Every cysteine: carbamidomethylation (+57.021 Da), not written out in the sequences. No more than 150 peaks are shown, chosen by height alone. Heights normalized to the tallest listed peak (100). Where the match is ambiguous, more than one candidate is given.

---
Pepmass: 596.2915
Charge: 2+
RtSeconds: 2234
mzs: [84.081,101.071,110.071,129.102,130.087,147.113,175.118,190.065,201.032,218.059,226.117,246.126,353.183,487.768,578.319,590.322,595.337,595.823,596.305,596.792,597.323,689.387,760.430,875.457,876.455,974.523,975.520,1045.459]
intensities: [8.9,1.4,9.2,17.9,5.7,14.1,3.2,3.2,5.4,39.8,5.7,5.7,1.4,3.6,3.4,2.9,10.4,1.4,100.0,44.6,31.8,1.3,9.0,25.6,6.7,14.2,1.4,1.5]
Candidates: {"GCVDAVRESAK": "firm"}
Formula: C47H82N16O18S | Monoisotopic mass: 1190.5714 Da | Error: -2.5 ppm | Share of listed intensity explained: 41% | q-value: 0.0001 | Protein match: N-carbamoyl-beta-alanine amidohydrolase/allantoine amidohydrolase 2 (hyuC, Q88FQ3)
Peak assignments: 147.113 y1, 590.322 y5, 689.387 y6, 760.430 y7, 875.457 y8, 974.523 y9, 487.768 y9^2, 218.059 b2, 1045.459 b10, 129.102 y1-18, 130.087 y1-17, 190.065 a2, 84.081 imm K-17, 876.455 y8 M+1, 975.520 y9 M+1

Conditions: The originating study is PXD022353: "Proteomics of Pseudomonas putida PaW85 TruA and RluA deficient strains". Species sampled: Pseudomonas putida KT2440. Experimental condition: strain: PaW85 (KT2440 isogenic); material: whole cells; genotype: rluA deletion; medium: M9 glucose + casamino acids; time: mid-log phase. The digest was prepared with trypsin. The data come from LTQ Orbitrap XL.